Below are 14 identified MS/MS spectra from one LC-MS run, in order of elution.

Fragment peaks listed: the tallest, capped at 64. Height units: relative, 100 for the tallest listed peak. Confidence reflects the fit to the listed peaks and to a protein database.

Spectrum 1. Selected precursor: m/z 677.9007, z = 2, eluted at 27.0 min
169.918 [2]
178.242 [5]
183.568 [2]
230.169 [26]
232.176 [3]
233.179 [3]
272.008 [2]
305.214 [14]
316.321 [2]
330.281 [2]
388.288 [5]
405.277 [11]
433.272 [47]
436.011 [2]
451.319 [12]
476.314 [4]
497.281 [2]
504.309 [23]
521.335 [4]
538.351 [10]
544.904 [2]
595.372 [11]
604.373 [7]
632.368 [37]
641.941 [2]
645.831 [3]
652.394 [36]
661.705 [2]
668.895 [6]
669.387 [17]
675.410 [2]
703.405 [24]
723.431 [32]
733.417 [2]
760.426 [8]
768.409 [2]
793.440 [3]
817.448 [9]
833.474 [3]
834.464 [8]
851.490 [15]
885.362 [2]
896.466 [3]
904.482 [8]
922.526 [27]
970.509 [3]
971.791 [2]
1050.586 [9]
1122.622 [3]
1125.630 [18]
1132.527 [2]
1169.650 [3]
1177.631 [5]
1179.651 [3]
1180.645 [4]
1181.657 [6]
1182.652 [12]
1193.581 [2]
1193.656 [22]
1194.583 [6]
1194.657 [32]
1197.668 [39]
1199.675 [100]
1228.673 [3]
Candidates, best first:
  (+304.21)-QAQAGGSK(+304.21), probability 99%
Modified residues: a TMTpro tag on the N-terminus and a TMTpro tag on K8
Cleavages seen: 7 of 7
Species: Homo sapiens
Residues whose order the peaks leave open: none
Peaks accounted for: cleaved tag = 305.214; a1 = 405.277; b1 = 433.272; y1 = 451.319; a2 = 476.314; b2 = 504.309; y2 = 538.351; y3 = 595.372; a3 = 604.373; b3 = 632.368; y4 = 652.394; parent-H2O++ = 668.895; parent-NH3++ = 669.387; a4 = 675.410; b4 = 703.405; y5 = 723.431; b5 = 760.426; b6 = 817.448; y6-H2O = 833.474; y6-NH3 = 834.464; y6 = 851.490; b7 = 904.482; y7 = 922.526

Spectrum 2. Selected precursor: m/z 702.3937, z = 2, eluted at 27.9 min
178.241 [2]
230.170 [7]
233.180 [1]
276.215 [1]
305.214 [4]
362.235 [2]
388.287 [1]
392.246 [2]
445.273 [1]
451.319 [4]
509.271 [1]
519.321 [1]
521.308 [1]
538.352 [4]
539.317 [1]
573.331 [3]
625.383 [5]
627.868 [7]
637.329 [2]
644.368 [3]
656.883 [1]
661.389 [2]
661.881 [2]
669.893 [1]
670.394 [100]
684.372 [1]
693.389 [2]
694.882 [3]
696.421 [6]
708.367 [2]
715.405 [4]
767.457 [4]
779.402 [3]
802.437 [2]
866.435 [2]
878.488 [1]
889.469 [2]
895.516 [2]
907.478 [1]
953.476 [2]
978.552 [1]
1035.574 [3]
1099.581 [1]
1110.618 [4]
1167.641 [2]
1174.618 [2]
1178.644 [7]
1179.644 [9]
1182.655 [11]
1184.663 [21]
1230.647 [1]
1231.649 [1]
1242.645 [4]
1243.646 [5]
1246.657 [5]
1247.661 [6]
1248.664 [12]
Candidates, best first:
  (+304.21)-GM(+15.99)QAASSK(+304.21), probability 90%
Modified residues: a TMTpro tag on the N-terminus, oxidation on M2 and a TMTpro tag on K8
Cleavages seen: 7 of 7
Species: Homo sapiens
Residues whose order the peaks leave open: none
Peaks accounted for: cleaved tag = 305.214; b1 = 362.235; b2-CH4SO = 445.273; y1 = 451.319; b2 = 509.271; y2 = 538.352; b3-CH4SO = 573.331; y3 = 625.383; b3 = 637.329; b4-CH4SO = 644.368; parent-CH4SO++ = 670.394; parent-H2O++ = 693.389; y4 = 696.421; b4 = 708.367; b5-CH4SO = 715.405; y5 = 767.457; b5 = 779.402; b6-CH4SO = 802.437; b6 = 866.435; y6-NH3 = 878.488; b7-CH4SO = 889.469; y6 = 895.516; y7-CH4SO = 978.552

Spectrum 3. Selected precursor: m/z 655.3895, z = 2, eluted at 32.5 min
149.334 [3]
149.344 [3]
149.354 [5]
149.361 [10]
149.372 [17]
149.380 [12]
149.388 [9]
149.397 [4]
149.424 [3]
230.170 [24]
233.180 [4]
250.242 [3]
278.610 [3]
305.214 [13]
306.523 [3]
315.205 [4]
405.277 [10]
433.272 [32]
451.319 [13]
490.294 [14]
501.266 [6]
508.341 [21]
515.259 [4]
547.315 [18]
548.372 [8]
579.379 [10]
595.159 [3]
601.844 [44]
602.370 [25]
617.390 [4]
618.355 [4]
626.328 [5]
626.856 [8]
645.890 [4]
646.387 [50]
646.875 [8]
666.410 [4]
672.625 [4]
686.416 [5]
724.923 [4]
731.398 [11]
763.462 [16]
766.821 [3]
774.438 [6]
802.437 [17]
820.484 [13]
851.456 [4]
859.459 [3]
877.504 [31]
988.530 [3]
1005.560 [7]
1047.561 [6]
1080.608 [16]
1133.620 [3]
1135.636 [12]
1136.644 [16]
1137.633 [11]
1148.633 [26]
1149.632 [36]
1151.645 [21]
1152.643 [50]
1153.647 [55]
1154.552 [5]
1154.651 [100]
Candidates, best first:
  (+304.21)-QGGPSAGK(+304.21), probability 99%
Modified residues: a TMTpro tag on the N-terminus and a TMTpro tag on K8
Cleavages seen: 7 of 7
Species: Homo sapiens
Residues whose order the peaks leave open: none
Peaks accounted for: cleaved tag = 305.214; a1 = 405.277; b1 = 433.272; y1 = 451.319; b2 = 490.294; y2 = 508.341; b3 = 547.315; y3 = 579.379; parent-H2O++ = 646.387; parent-NH3++ = 646.875; y4 = 666.410; b5 = 731.398; y5 = 763.462; a6 = 774.438; b6 = 802.437; y6 = 820.484; b7 = 859.459; y7 = 877.504

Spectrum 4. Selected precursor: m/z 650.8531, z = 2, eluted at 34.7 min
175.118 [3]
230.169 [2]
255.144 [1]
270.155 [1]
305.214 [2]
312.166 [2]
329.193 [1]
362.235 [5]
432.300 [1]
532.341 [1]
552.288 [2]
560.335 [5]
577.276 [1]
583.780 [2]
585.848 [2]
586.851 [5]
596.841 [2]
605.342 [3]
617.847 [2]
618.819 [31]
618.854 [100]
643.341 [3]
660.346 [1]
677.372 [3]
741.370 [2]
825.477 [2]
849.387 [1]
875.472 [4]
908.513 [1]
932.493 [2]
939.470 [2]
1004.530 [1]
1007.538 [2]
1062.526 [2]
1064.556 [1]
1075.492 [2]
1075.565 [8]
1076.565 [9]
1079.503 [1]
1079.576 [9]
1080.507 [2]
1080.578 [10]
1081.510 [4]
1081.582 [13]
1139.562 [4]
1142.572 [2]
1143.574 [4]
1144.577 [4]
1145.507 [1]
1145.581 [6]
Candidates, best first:
  (+304.21)-GPTPPAM(+15.99)GPR, probability 90%
Modified residues: a TMTpro tag on the N-terminus and oxidation on M7
Cleavages seen: 5 of 9
Species: Homo sapiens
Residues whose order the peaks leave open: P2-T3, P4-A6, G8-P9
Peaks accounted for: y1 = 175.118; y2-NH3 = 255.144; cleaved tag = 305.214; y3-NH3 = 312.166; y3 = 329.193; b1 = 362.235; a3 = 532.341; b3 = 560.335; parent-CH4SO++ = 618.854; y7-CH4SO = 677.372; y7 = 741.370; b6 = 825.477; y9-CH4SO = 875.472; b7-CH4SO = 908.513; y9 = 939.470

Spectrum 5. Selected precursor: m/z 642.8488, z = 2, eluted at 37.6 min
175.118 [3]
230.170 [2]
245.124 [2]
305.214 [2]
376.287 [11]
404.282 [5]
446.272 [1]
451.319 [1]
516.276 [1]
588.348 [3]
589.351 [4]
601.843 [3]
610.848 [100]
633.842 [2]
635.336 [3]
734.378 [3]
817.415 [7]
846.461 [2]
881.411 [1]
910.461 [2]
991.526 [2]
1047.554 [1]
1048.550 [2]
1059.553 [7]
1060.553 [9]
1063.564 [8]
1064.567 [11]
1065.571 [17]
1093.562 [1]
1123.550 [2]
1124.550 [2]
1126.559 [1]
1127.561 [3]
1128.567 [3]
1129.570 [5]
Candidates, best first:
  (+304.21)-VM(+15.99)GSGSALSR, probability 90%
Modified residues: a TMTpro tag on the N-terminus and oxidation on M2
Cleavages seen: 5 of 9
Species: Homo sapiens
Residues whose order the peaks leave open: G3-S6, L8-S9
Peaks accounted for: y1 = 175.118; y2-NH3 = 245.124; cleaved tag = 305.214; a1 = 376.287; b1 = 404.282; y4 = 446.272; y5-NH3 = 516.276; parent-CH4SO++ = 610.848; parent-H2O++ = 633.842; y8 = 734.378; y9-CH4SO = 817.415; b7-CH4SO = 846.461; y9 = 881.411; b7 = 910.461

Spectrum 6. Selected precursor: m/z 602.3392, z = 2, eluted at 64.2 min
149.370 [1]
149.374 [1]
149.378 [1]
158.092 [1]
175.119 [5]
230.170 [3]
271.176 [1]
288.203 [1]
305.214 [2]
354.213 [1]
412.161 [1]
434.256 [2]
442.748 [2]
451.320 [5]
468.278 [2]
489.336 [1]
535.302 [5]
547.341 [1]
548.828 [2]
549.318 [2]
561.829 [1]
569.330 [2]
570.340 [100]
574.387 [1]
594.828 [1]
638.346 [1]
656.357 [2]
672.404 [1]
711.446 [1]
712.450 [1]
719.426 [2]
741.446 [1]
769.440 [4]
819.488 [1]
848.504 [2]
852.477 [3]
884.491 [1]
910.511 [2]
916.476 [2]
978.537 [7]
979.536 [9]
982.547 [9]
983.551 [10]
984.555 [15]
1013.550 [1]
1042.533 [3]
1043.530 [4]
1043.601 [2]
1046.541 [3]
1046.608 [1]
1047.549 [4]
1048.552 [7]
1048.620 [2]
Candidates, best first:
  (+304.21)-YTSLM(+15.99)LR, probability 90%
Modified residues: a TMTpro tag on the N-terminus and oxidation on M5
Cleavages seen: 6 of 6
Species: Homo sapiens
Residues whose order the peaks leave open: none
Peaks accounted for: y1-NH3 = 158.092; y1 = 175.119; y2-NH3 = 271.176; y2 = 288.203; cleaved tag = 305.214; b1 = 468.278; b2 = 569.330; parent-CH4SO++ = 570.340; b3-H2O = 638.346; b3 = 656.357; y6-CH4SO = 672.404; a4 = 741.446; b4 = 769.440; b5-CH4SO = 852.477; b5 = 916.476

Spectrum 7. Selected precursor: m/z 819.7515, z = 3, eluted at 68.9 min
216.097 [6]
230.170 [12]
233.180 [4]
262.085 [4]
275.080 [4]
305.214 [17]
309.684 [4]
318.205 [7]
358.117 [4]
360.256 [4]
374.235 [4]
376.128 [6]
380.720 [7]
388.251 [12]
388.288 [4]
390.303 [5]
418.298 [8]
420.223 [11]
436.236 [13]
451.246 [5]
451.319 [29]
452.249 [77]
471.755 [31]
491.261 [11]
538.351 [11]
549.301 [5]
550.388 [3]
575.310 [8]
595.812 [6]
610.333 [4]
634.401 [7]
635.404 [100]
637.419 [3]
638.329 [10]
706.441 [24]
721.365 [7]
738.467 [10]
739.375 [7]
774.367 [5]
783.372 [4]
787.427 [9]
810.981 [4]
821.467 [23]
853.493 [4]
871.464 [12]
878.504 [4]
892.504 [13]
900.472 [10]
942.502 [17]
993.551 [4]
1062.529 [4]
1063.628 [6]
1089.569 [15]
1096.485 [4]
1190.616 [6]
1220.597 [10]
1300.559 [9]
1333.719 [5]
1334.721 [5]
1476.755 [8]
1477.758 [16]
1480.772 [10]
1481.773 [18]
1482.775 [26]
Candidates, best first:
  (+304.21)-M(+15.99)PPPQAFTC(+57.02)NTADAPSK(+304.21), probability 99%
Modified residues: a TMTpro tag on the N-terminus, oxidation on M1, carbamidomethylation on C9 and a TMTpro tag on K17
Cleavages seen: 13 of 16
Species: Homo sapiens
Residues whose order the peaks leave open: P3-Q5, C9-N10
Peaks accounted for: internal NT = 216.097; internal TC(+57.02) = 262.085; internal C(+57.02)N = 275.080; cleaved tag = 305.214; y3++ = 318.205; internal TC(+57.02)N-H2O = 358.117; internal TC(+57.02)N = 376.128; internal PPPQ = 420.223; y1 = 451.319; b1 = 452.249; internal PPPQA = 491.261; y2 = 538.351; b2 = 549.301; y3 = 635.404; internal PPPQAF = 638.329; y4 = 706.441; y5 = 821.467; b5 = 871.464; b6-CH4SO = 878.504; y6 = 892.504; b6 = 942.502; y7 = 993.551; b7 = 1089.569; b8 = 1190.616

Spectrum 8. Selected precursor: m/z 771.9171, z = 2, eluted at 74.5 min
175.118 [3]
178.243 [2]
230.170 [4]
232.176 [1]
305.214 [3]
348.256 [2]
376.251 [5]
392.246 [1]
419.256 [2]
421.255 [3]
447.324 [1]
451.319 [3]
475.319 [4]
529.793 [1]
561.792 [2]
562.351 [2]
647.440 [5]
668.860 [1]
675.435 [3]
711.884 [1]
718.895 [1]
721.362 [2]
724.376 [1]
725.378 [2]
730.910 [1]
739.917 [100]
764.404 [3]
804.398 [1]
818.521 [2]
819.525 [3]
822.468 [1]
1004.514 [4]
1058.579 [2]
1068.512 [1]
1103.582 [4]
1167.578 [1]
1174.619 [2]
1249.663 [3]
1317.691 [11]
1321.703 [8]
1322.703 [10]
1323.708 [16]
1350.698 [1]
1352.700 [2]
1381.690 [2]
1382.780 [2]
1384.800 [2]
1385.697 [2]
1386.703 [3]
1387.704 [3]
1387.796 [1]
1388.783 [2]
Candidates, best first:
  (+304.21)-AVSIM(+15.99)GNEVFR, probability 90%
Modified residues: a TMTpro tag on the N-terminus and oxidation on M5
Cleavages seen: 7 of 10
Species: Homo sapiens
Residues whose order the peaks leave open: G6-E8, V9-F10
Peaks accounted for: y1 = 175.118; cleaved tag = 305.214; a1 = 348.256; b1 = 376.251; y3 = 421.255; a2 = 447.324; b2 = 475.319; b3 = 562.351; a4 = 647.440; b4 = 675.435; y6 = 721.362; parent-CH4SO++ = 739.917; y7-CH4SO = 804.398; b5 = 822.468; y9-CH4SO = 1004.514; b8-CH4SO = 1058.579; y9 = 1068.512; y10-CH4SO = 1103.582; y10 = 1167.578; b10-H2O = 1350.698

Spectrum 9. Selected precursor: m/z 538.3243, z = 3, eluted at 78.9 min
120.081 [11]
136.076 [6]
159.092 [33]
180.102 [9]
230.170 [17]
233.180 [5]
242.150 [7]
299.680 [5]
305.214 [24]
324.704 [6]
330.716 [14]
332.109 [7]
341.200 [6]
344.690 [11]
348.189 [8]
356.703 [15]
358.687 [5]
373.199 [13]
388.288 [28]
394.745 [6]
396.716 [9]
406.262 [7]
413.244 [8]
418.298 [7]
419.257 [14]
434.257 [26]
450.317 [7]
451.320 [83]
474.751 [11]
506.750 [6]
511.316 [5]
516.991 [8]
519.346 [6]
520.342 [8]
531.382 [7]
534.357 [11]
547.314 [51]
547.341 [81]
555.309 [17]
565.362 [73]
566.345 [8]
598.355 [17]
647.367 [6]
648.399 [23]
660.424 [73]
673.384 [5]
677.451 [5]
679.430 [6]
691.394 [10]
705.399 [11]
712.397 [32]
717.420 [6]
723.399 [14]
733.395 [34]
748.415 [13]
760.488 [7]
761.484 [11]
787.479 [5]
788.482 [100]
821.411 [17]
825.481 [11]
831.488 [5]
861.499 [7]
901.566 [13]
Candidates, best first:
  (+304.21)-EILQIM(+15.99)NK(+304.21), probability 99%
Modified residues: a TMTpro tag on the N-terminus, oxidation on M6 and a TMTpro tag on K8
Cleavages seen: 7 of 7
Species: Homo sapiens
Residues whose order the peaks leave open: none
Peaks accounted for: internal LQ = 242.150; cleaved tag = 305.214; y3-CH4SO++ = 324.704; y3-NH3++ = 348.189; y3++ = 356.703; a1 = 406.262; y4++ = 413.244; b1 = 434.257; y1 = 451.320; parent-CH4SO+++ = 516.991; a2 = 519.346; b2 = 547.341; y2 = 565.362; y3-CH4SO = 648.399; b3 = 660.424; y3 = 712.397; a4 = 760.488; y4-CH4SO = 761.484; b4 = 788.482; y4 = 825.481; b5 = 901.566

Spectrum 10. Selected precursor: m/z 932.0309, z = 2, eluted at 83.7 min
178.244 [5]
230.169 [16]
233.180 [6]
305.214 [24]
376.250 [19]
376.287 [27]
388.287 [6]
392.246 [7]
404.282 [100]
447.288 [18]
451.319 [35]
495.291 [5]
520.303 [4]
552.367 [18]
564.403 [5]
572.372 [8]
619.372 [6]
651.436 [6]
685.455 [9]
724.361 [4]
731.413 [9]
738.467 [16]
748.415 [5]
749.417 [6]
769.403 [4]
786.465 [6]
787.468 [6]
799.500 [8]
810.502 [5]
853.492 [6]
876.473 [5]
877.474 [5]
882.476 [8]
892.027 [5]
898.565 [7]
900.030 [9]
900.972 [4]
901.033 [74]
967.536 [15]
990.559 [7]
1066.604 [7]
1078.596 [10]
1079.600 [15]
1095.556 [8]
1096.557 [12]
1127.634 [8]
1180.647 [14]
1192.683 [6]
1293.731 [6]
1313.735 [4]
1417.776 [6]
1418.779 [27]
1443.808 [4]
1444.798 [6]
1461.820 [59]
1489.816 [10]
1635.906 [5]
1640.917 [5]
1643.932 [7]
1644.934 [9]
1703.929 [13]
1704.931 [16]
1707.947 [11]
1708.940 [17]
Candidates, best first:
  (+304.21)-SAGVEQLM(+15.99)YIK(+304.21), probability 90%
Modified residues: a TMTpro tag on the N-terminus, oxidation on M8 and a TMTpro tag on K11
Cleavages seen: 7 of 10
Species: Homo sapiens
Residues whose order the peaks leave open: A2-G3, L7-Y9
Peaks accounted for: cleaved tag = 305.214; b1 = 392.246; y1 = 451.319; b3 = 520.303; y2 = 564.403; b4 = 619.372; b5 = 748.415; y4-CH4SO = 810.502; b6 = 876.473; parent-CH4SO++ = 900.030

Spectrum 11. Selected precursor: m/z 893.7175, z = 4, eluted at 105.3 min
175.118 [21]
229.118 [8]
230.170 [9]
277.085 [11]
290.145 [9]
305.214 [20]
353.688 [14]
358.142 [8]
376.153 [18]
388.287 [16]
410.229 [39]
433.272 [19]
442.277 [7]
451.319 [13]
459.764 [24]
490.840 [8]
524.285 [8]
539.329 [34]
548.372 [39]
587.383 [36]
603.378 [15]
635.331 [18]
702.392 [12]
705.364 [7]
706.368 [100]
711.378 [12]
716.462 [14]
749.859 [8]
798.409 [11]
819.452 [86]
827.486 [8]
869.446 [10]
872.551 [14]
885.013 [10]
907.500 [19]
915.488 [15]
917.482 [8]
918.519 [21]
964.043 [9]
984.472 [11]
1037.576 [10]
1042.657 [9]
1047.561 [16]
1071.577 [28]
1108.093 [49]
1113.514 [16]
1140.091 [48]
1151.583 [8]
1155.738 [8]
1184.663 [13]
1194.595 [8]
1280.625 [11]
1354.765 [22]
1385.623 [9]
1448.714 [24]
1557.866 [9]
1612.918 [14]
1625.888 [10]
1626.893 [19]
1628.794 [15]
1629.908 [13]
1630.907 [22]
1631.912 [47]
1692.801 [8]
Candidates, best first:
  (+304.21)-YGWSADESGQIFIC(+57.02)SQEESIK(+304.21)PK(+304.21), probability 90%
Modified residues: a TMTpro tag on the N-terminus, carbamidomethylation on C14, a TMTpro tag on K21 and a TMTpro tag on K23
Cleavages seen: 13 of 22
Species: Homo sapiens
Residues whose order the peaks leave open: Y1-W3, S8-Q10, S15-I20
Peaks accounted for: cleaved tag = 305.214; y1 = 451.319; y3++ = 490.840; y2 = 548.372; b3 = 711.378; b4 = 798.409; y9++ = 827.486; b5 = 869.446; y10++ = 907.500; y11++ = 964.043; b6 = 984.472; y12++ = 1037.576; b7 = 1113.514; b10 = 1385.623

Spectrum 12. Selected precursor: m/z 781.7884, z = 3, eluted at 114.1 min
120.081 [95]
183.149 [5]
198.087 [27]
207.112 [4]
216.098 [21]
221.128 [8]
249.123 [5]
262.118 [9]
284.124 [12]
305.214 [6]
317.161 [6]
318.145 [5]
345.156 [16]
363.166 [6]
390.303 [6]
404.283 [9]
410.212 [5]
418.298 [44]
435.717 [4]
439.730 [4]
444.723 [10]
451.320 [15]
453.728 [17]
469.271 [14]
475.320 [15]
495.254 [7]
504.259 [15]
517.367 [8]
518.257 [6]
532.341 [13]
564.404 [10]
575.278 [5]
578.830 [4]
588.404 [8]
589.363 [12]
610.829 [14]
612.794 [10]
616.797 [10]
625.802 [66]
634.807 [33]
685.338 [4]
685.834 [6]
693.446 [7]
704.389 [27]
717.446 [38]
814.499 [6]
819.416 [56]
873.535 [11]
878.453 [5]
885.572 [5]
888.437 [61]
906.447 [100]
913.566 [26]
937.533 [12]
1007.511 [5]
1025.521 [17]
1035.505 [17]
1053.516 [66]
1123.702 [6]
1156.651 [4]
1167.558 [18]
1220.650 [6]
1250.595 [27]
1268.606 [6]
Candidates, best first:
  (+304.21)-VLAEPVPLPADPM(+15.99)ELK(+304.21), probability 99%
Modified residues: a TMTpro tag on the N-terminus, oxidation on M13 and a TMTpro tag on K16
Cleavages seen: 11 of 15
Species: Homo sapiens
Residues whose order the peaks leave open: P7-L8, P9-D11, P12-M13
Peaks accounted for: cleaved tag = 305.214; b1 = 404.283; y1 = 451.320; y5++ = 469.271; b2 = 517.367; y2 = 564.404; y8-CH4SO++ = 578.830; b3 = 588.404; y8++ = 610.829; y3 = 693.446; b4 = 717.446; b5 = 814.499; y5-CH4SO = 873.535; a6 = 885.572; b6 = 913.566; y5 = 937.533; b8 = 1123.702; y8-CH4SO = 1156.651; y8 = 1220.650

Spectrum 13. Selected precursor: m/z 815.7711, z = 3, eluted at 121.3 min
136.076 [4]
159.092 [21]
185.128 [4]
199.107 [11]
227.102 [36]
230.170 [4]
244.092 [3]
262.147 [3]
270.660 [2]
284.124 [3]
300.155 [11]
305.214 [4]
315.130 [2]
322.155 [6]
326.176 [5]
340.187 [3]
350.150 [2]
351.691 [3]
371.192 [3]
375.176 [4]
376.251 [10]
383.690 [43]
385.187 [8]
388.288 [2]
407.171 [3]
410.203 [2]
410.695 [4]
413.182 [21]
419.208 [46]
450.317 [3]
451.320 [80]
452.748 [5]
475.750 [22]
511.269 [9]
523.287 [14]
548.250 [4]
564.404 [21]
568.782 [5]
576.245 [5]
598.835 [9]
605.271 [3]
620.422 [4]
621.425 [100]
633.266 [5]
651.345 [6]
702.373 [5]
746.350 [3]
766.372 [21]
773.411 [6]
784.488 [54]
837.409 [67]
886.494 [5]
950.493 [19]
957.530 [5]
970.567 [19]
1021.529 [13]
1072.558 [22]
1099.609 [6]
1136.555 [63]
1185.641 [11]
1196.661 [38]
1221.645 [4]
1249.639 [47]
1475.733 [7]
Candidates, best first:
  (+304.21)-AM(+15.99)QDALADLPEWYGIK(+304.21), probability 99%
Modified residues: a TMTpro tag on the N-terminus, oxidation on M2 and a TMTpro tag on K16
Cleavages seen: 15 of 15
Species: Homo sapiens
Residues whose order the peaks leave open: none
Peaks accounted for: imm. Y = 136.076; imm. W = 159.092; internal AL = 185.128; internal PE-CO = 199.107; internal PE = 227.102; internal QD = 244.092; internal DAL = 300.155; cleaved tag = 305.214; internal QDA = 315.130; internal WY-CO = 322.155; internal LPE = 340.187; internal WY = 350.150; internal DALA = 371.192; b1 = 376.251; internal WYG = 407.171; internal PEW = 413.182; y1 = 451.320; b2 = 523.287; y2 = 564.404; internal PEWY = 576.245; y7++ = 598.835; y3 = 621.425; internal PEWYG = 633.266; b3 = 651.345; b4-CH4SO = 702.373; internal PEWYGI = 746.350; b4 = 766.372; b5-CH4SO = 773.411; y4 = 784.488; b5 = 837.409; b6-CH4SO = 886.494; b6 = 950.493; b7-CH4SO = 957.530; y5 = 970.567; b7 = 1021.529; b8-CH4SO = 1072.558; y6 = 1099.609; b8 = 1136.555; b9-CH4SO = 1185.641; y7 = 1196.661; a9 = 1221.645; b9 = 1249.639; b11 = 1475.733

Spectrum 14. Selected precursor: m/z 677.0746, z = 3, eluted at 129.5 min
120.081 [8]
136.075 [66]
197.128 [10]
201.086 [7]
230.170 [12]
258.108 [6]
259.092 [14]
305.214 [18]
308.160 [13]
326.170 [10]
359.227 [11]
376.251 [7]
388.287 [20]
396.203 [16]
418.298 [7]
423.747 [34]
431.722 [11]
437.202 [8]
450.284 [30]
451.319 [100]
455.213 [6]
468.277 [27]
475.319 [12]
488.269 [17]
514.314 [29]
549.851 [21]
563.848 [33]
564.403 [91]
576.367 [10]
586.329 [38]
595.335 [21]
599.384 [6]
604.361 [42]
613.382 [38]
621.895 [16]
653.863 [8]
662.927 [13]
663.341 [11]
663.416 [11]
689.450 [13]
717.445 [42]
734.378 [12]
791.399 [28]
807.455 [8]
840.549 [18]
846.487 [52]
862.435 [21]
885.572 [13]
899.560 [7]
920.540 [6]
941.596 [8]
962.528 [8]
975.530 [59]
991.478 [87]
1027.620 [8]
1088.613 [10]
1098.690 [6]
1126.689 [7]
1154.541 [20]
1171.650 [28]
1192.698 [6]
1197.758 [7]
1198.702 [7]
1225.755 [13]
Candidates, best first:
  (+304.21)-AVEIEELTYIIK(+304.21), probability 99%
Modified residues: a TMTpro tag on the N-terminus and a TMTpro tag on K12
Cleavages seen: 10 of 11
Species: Homo sapiens
Residues whose order the peaks leave open: Y9-I10
Peaks accounted for: imm. Y = 136.075; internal EE = 259.092; cleaved tag = 305.214; b1 = 376.251; y1 = 451.319; b2 = 475.319; y2 = 564.403; a3 = 576.367; b3 = 604.361; a4 = 689.450; b4 = 717.445; y4 = 840.549; b5 = 846.487; y5 = 941.596; b6 = 975.530; b7 = 1088.613; b8-H2O = 1171.650

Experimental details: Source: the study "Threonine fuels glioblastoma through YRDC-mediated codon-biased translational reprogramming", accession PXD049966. Source species: Homo sapiens. Cell pellets lysed in NP-40 buffer with protease and phosphatase inhibitors; 50 µg protein trypsin-digested, TMTpro labelled, fractionated, and analysed on an Orbitrap Fusion Lumos with MS2 acquisition. Conditions of this sample: strain: GSC456; material: glioblastoma stem cells; health: glioblastoma; fraction: 04. Proteolysis was carried out with trypsin. Instrument used: Orbitrap Fusion Lumos. Fragmentation used: HCD.